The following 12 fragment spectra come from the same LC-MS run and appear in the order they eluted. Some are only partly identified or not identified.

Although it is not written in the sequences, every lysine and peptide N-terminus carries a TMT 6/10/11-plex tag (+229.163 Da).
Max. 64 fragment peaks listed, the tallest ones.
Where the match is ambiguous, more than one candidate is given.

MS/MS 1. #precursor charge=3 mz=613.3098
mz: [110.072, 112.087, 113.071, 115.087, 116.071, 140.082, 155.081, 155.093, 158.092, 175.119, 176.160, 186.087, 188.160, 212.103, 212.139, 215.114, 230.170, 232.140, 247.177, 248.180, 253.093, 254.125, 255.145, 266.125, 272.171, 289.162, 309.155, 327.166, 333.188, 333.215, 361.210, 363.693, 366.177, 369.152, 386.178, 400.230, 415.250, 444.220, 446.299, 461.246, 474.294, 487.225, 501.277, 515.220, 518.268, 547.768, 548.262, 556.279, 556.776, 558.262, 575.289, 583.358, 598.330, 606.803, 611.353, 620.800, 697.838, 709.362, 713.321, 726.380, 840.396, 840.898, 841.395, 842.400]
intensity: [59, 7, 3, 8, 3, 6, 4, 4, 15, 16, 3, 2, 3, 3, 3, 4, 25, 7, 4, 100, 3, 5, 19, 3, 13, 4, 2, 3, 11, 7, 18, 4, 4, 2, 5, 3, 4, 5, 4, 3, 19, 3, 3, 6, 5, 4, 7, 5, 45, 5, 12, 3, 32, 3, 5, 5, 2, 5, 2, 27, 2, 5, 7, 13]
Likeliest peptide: MLHDNRDEPTQPR
ID confidence: firm
Mass error: -1.5 ppm; Backbone bonds with an ion: 11 of 12; Measured neutral mass: 1836.908 Da
Peak assignments: 110.07: imm(H); 112.09: imm(R-NH3); 158.09: y1-NH3+; 175.12: y1+; 230.17: whole tag; 253.09: int. HD; 255.15: y2-NH3+; 272.17: y2+; 309.16: int. PTQ-H2O; 327.17: int. PTQ; 333.22: a1+; 361.21: b1+; 363.69: b4++; 366.18: int. LHD; 386.18: int. DNR; 400.23: y3+; 446.30: a2+; 474.29: b2+; 501.28: y4+; 515.22: int. NRDE; 547.77: b7-NH3++; 548.26: y9-NH3++; 556.28: b7++; 556.78: y9++; 583.36: a3+; 598.33: y5+; 611.35: b3+; 620.80: b8++; 709.36: y6-H2O+; 726.38: b4+; 842.40: y7+

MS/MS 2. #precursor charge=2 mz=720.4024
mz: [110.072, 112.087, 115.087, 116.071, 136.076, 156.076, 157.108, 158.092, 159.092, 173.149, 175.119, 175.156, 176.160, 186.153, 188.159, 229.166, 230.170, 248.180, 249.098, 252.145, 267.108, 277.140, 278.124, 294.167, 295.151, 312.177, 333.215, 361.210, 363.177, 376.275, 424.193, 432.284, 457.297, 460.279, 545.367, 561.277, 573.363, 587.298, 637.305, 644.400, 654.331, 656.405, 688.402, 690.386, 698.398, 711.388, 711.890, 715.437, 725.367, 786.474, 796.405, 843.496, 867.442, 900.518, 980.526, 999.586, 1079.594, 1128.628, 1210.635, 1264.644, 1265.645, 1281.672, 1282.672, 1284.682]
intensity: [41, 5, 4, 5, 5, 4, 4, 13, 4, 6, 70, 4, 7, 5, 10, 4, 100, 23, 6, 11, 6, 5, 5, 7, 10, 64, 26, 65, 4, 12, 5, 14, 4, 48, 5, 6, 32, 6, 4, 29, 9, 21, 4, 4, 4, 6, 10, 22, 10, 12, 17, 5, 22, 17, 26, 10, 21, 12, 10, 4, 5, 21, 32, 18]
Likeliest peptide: MVHQSPRLSR
ID confidence: tentative
Measured neutral mass: 1438.790 Da
Peak assignments: 110.07: imm(H); 112.09: imm(R-NH3); 157.11: y1-H2O+; 158.09: y1-NH3+; 175.12: y1+; 230.17: whole tag; 333.22: a1+; 361.21: b1+; 432.28: a2+; 460.28: b2+; 698.40: y6-NH3+; 711.89: precursor-NH3++; 843.50: y7+; 980.53: y8+; 1079.59: y9+

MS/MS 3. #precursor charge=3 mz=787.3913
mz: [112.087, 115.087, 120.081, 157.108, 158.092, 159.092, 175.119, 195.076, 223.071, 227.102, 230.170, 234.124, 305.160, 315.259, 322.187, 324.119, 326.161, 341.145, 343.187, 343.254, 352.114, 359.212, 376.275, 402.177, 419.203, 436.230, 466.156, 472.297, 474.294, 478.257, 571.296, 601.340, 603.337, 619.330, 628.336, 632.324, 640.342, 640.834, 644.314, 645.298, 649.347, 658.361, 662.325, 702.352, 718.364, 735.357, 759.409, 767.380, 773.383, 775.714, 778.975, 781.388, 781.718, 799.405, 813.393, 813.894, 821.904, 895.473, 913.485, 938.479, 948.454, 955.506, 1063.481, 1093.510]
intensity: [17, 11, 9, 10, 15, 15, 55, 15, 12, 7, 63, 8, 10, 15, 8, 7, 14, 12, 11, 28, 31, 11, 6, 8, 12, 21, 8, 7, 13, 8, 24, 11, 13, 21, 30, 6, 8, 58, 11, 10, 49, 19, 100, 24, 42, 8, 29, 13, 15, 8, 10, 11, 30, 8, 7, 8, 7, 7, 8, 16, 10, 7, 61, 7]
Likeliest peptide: LMEDTEDWRPRPGTGQSR
ID confidence: firm
Mass error: -0.9 ppm; Backbone bonds with an ion: 9 of 17; Measured neutral mass: 2359.152 Da
Peak assignments: 112.09: imm(R-NH3); 157.11: y1-H2O+; 158.09: y1-NH3+; 159.09: imm(W); 175.12: y1+; 230.17: whole tag; 315.26: a1+; 343.19: int. WR; 343.25: b1+; 474.29: b2+; 478.26: y9++; 603.34: b3+; 640.34: y11-H2O++; 640.83: y11-NH3++; 649.35: y11++; 702.35: y7+; 718.36: b4+; 781.39: precursor-H2O+++; 781.72: precursor-NH3+++; 813.39: y14-NH3++; 813.89: y14-NH3++ isotope; 821.90: y14++; 938.48: y9-NH3+; 948.45: b6+; 955.51: y9+; 1063.48: b7+

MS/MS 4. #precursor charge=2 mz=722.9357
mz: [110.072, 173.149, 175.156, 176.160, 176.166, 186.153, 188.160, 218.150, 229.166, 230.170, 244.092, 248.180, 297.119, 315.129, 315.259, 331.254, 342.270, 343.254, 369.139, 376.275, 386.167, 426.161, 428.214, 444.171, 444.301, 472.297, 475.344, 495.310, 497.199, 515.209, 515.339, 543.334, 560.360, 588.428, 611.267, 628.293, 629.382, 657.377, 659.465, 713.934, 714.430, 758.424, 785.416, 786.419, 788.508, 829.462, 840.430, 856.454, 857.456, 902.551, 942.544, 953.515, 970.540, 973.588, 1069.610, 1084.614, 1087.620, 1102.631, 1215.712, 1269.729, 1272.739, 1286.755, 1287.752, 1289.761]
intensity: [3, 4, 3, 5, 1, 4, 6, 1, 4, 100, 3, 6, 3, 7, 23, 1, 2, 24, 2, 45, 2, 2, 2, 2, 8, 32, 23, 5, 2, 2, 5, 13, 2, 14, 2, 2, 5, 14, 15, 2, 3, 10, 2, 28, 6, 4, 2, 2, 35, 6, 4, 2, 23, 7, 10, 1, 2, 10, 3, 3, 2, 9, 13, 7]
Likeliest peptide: no confident match
Measured neutral mass: 1443.857 Da

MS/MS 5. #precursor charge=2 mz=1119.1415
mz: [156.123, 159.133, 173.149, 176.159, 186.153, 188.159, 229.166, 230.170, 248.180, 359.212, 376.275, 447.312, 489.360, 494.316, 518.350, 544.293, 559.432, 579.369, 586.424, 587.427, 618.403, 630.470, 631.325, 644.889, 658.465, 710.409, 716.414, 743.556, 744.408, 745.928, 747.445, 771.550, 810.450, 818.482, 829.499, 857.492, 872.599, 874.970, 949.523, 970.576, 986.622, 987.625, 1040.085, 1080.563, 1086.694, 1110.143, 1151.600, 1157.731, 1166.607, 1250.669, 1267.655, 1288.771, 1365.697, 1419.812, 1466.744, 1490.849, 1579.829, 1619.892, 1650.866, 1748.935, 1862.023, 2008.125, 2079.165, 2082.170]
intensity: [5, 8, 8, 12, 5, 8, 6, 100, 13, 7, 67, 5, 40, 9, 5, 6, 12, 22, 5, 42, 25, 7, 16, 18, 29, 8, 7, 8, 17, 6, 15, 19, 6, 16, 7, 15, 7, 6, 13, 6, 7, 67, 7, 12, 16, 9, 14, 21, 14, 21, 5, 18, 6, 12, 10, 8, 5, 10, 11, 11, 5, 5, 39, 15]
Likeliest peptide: no reliable match
Measured neutral mass: 2236.268 Da

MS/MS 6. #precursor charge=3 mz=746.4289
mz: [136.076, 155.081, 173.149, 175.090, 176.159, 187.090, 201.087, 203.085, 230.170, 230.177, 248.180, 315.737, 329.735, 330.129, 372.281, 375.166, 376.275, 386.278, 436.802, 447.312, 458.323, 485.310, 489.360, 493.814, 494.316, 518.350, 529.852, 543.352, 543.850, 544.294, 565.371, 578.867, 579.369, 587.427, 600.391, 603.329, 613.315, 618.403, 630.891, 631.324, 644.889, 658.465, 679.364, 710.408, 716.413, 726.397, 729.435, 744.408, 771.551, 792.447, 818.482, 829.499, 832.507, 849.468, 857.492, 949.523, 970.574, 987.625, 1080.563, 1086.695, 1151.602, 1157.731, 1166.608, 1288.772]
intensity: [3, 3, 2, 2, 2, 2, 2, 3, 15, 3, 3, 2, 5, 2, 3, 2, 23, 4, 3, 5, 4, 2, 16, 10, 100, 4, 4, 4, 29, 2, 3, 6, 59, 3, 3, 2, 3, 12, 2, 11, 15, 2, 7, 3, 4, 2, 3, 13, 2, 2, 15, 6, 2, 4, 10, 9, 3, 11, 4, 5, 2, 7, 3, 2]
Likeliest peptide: unknown
Measured neutral mass: 2236.265 Da

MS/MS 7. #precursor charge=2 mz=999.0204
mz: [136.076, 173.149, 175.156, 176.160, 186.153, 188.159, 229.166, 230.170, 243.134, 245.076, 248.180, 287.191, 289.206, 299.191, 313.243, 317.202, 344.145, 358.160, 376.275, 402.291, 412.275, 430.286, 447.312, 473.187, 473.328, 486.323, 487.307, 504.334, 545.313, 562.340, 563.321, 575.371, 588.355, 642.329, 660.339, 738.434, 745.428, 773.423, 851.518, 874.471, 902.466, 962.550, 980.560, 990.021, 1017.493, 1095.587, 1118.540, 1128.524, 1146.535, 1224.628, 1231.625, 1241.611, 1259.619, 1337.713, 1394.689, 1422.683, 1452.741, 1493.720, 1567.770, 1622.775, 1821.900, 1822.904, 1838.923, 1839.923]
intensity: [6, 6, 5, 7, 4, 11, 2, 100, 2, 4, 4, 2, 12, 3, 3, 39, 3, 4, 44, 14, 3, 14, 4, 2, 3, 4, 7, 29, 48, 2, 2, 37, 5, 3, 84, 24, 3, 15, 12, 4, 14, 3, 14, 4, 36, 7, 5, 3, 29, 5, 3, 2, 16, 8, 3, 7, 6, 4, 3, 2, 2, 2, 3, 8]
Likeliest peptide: VTQEGSAYEWLQK
ID confidence: tentative
Measured neutral mass: 1996.026 Da
Peak assignments: 136.08: imm(Y); 376.28: y1+; 402.29: a2+; 412.28: b2-H2O+; 430.29: b2+; 487.31: y2-NH3+; 504.33: y2+; 874.47: a7+; 902.47: b7+; 990.02: precursor-H2O++; 1095.59: y6+; 1422.68: y10-NH3+; 1493.72: b11+; 1567.77: y11+

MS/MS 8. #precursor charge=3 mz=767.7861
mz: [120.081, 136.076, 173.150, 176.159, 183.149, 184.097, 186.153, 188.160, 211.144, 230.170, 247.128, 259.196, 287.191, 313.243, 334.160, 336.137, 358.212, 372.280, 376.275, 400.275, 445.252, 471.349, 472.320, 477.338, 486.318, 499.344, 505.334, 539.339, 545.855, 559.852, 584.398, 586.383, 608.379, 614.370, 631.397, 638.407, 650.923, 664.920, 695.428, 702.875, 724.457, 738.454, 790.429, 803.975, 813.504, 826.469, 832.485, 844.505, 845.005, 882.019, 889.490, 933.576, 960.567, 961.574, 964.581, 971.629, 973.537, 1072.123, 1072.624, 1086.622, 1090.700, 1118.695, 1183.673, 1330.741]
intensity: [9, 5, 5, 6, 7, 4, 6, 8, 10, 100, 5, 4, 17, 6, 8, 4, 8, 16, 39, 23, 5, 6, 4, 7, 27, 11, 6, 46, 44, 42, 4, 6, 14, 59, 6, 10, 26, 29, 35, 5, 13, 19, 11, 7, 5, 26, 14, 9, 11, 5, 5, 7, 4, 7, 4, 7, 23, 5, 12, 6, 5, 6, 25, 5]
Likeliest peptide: GLVNHVFTEDNLKK
ID confidence: speculative
Measured neutral mass: 2300.336 Da
Peak assignments: 120.08: imm(F); 230.17: whole tag; 259.20: a1+; 287.19: b1+; 372.28: a2+; 376.28: y1+; 400.28: b2+; 471.35: a3+; 472.32: y4-NH3++; 499.34: b3+; 832.49: b6-NH3+

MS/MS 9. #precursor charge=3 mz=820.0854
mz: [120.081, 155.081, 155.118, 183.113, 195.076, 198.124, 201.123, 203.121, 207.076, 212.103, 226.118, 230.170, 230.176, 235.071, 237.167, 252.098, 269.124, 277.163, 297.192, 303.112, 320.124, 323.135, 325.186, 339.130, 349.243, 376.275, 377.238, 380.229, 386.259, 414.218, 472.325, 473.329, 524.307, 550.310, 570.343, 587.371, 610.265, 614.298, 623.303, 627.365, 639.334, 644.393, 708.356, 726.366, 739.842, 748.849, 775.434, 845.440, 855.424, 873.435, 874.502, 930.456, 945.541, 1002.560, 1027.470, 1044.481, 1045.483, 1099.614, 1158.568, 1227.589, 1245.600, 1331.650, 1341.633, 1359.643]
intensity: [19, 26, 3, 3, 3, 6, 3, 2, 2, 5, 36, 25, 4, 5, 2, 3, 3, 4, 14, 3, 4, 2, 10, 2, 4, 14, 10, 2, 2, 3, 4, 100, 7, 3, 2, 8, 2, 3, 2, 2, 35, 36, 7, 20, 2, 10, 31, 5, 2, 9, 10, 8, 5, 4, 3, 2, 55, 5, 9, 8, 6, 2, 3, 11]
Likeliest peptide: FFDSFGDLSNPGAVMGNPK
ID confidence: firm
Mass error: -2.5 ppm; Backbone bonds with an ion: 18 of 18; Measured neutral mass: 2457.234 Da
Peak assignments: 120.08: imm(F); 155.08: int. PG; 183.11: int. LS-H2O; 201.12: int. LS; 212.10: int. NP; 226.12: int. PGA; 230.17: whole tag; 237.17: y2++; 269.12: int. NPG; 303.11: int. MGN; 320.12: int. FGD; 325.19: int. PGAV; 349.24: a1+; 376.28: y1+; 377.24: b1+; 473.33: y2+; 524.31: b2+; 550.31: y9++; 570.34: y3-NH3+; 587.37: y3+; 627.37: y4-NH3+; 639.33: b3+; 644.39: y4+; 708.36: b4-H2O+; 726.37: b4+; 775.43: y5+; 845.44: a5+; 855.42: b5-H2O+; 873.44: b5+; 874.50: y6+; 930.46: b6+; 945.54: y7+; 1002.56: y8+; 1027.47: b7-H2O+; 1045.48: b7+; 1099.61: y9+; 1158.57: b8+; 1227.59: b9-H2O+; 1245.60: b9+; 1331.65: a10+; 1341.63: b10-H2O+; 1359.64: b10+

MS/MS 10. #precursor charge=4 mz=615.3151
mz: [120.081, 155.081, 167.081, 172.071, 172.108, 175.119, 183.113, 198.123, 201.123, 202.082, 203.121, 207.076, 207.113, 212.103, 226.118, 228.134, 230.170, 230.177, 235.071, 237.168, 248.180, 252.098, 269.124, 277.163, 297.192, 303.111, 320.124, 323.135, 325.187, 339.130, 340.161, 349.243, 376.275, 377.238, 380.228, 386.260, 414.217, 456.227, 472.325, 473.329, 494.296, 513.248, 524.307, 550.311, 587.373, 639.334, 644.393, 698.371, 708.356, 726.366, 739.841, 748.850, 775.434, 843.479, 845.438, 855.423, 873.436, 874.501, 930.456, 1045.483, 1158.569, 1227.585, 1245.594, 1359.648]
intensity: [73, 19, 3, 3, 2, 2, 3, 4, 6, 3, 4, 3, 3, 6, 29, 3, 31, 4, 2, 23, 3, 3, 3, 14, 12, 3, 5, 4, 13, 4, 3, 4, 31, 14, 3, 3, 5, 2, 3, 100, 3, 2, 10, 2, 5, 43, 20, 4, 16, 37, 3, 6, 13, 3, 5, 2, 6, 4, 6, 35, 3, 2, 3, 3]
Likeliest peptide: FFDSFGDLSNPGAVMGNPK
ID confidence: firm
Mass error: -3.7 ppm; Backbone bonds with an ion: 16 of 18; Measured neutral mass: 2457.231 Da
Peak assignments: 120.08: imm(F); 155.08: int. PG; 172.07: int. GN; 183.11: int. LS-H2O; 201.12: int. LS; 202.08: int. SN; 212.10: int. NP; 226.12: int. PGA; 228.13: int. GAV; 230.17: whole tag; 237.17: y2++; 269.12: int. NPG; 303.11: int. MGN; 320.12: int. FGD; 325.19: int. PGAV; 340.16: int. NPGA; 349.24: a1+; 376.28: y1+; 377.24: b1+; 456.23: int. PGAVM; 473.33: y2+; 513.25: int. PGAVMG; 524.31: b2+; 550.31: y9++; 587.37: y3+; 639.33: b3+; 644.39: y4+; 698.37: a4+; 708.36: b4-H2O+; 726.37: b4+; 775.43: y5+; 845.44: a5+; 855.42: b5-H2O+; 873.44: b5+; 874.50: y6+; 930.46: b6+; 1045.48: b7+; 1158.57: b8+; 1227.59: b9-H2O+; 1245.59: b9+; 1359.65: b10+

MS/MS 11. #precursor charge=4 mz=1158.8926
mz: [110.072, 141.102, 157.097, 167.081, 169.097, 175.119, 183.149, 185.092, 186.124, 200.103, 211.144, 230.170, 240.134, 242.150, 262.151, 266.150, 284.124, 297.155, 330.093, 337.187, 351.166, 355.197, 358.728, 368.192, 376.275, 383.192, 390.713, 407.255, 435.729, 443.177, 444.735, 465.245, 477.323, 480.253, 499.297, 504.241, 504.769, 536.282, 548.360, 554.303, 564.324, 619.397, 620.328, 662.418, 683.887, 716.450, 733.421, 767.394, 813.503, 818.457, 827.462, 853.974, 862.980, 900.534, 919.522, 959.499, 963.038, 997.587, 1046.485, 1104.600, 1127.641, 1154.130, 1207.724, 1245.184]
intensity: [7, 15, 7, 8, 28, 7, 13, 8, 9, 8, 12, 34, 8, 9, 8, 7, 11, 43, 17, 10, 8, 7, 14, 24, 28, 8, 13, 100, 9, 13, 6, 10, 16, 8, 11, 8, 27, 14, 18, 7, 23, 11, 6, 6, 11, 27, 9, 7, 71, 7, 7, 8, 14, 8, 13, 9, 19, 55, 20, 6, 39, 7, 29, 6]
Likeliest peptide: YRLPPGVDPAAVTSALSPEGVLSIQAAPAPAQAPLPSPPAATK
ID confidence: good
Mass error: -6.9 ppm; Backbone bonds with an ion: 19 of 42; Measured neutral mass: 4631.541 Da
Peak assignments: 141.10: int. PA-CO; 157.10: int. GV; 167.08: int. SP-H2O; 169.10: int. PA; 183.15: int. LP-CO; 185.09: int. SP; 200.10: int. QA; 211.14: int. LP; 230.17: whole tag; 240.13: int. PAA; 242.15: int. IQ; 266.15: int. PAP; 284.12: int. DPA; 297.16: int. PAQ; 337.19: int. APAP; 358.73: y5++; 368.19: int. QAAP; 376.28: y1+; 383.19: int. VDPA; 407.26: y6++; 465.25: int. PAPAQ; 477.32: y2+; 499.30: y8++; 536.28: int. PAPAQA; 548.36: y3+; 564.32: b8++; 619.40: y4+; 662.42: b3+; 683.89: b11++; 716.45: y5+; 733.42: b12++; 813.50: y6+; 818.46: b14-H2O++; 827.46: b14++; 853.97: b15-H2O++; 862.98: b15++; 900.53: y7+; 919.52: b16++; 963.04: b17++; 997.59: y8+; 1104.60: b20++; 1127.64: b8+; 1154.13: b21++; 1207.72: y10+; 1245.18: b23-H2O++

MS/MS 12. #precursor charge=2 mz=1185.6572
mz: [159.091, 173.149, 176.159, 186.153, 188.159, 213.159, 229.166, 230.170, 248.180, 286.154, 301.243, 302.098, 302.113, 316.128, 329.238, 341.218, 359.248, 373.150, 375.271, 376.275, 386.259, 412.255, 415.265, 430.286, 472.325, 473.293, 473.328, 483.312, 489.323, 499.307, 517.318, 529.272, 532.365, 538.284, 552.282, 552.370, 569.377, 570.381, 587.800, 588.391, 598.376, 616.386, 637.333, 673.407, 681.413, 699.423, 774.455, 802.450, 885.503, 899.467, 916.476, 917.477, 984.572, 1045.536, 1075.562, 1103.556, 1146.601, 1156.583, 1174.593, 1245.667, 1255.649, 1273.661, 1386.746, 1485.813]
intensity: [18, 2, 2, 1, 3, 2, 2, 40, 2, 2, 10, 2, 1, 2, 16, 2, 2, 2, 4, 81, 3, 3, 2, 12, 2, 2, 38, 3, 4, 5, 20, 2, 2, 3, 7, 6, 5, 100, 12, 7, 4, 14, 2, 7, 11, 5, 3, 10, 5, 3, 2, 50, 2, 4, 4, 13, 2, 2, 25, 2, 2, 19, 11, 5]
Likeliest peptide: VTSVGEDWAVLVWEPPK
ID confidence: firm
Mass error: -1.6 ppm; Backbone bonds with an ion: 16 of 16; Measured neutral mass: 2369.300 Da
Peak assignments: 159.09: imm(W); 213.16: int. VL; 230.17: whole tag; 286.15: int. VW; 301.24: a1+; 302.10: int. GED; 302.11: int. DW; 316.13: int. WE; 329.24: b1+; 359.25: y1-NH3+; 373.15: int. DWA; 376.28: y1+; 430.29: b2+; 473.33: y2+; 489.32: a3+; 499.31: b3-H2O+; 517.32: b3+; 552.37: y3-H2O+; 570.38: y3+; 588.39: a4+; 598.38: b4-H2O+; 616.39: b4+; 673.41: b5+; 681.41: y4-H2O+; 699.42: y4+; 774.46: a6+; 802.45: b6+; 885.50: y5+; 899.47: b7-H2O+; 917.48: b7+; 984.57: y6+; 1075.56: a8+; 1103.56: b8+; 1146.60: a9+; 1156.58: b9-H2O+; 1174.59: b9+; 1245.67: a10+; 1255.65: b10-H2O+; 1273.66: b10+; 1386.75: b11+; 1485.81: b12+

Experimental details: Derived from Equus caballus. Recorded for this sample: strain: Thoroughbred; material: gluteus medius muscle; mixed groups: 5 RER-susceptible and 5 control horses in one TMT11 multiplex. Protease used: trypsin. Recorded on Q Exactive HF.